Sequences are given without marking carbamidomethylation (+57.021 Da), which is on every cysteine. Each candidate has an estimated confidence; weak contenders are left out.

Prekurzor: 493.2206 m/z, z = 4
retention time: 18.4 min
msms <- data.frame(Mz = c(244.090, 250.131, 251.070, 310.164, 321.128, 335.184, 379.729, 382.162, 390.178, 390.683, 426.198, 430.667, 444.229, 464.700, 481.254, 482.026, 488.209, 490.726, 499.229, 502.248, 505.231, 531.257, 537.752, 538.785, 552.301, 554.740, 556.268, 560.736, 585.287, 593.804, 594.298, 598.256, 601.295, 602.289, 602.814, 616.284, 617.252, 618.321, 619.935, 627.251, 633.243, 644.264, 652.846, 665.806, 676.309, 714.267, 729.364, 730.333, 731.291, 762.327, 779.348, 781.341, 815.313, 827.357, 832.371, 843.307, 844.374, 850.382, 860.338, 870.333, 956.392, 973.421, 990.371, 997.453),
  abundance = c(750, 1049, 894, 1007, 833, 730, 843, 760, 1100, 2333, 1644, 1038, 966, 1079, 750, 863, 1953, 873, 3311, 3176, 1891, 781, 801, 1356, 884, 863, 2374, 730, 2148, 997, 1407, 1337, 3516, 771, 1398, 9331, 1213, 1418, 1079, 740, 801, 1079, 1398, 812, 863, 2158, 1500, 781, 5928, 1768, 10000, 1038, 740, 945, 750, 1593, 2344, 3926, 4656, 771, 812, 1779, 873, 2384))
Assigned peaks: y4+ (502.248), y5+ (616.284), y6+ (779.348), y6++ (390.178), y7+ (850.382), y8+ (997.453), y8++ (499.229), b5+ (601.295), b7+ (844.374), b8+ (973.421), y6-NH3+ (762.327), y7-H2O+ (832.371), y8-NH3++ (490.726), y9-H2O++ (554.740), b7-NH3+ (827.357), b8-NH3+ (956.392), internal DQ (244.090), internal SRED (488.209)
ID: ISREDQDEFAYNSHMK, 0.99
PTMs: none; Theoretical neutral mass: 1968.8636 Da; Error: -5.2 ppm; Share of listed intensity explained: 45%

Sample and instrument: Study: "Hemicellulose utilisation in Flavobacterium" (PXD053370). The material is from Flavobacterium sp. F52. Enzyme used for proteolysis: trypsin. Source instrument: Orbitrap Fusion.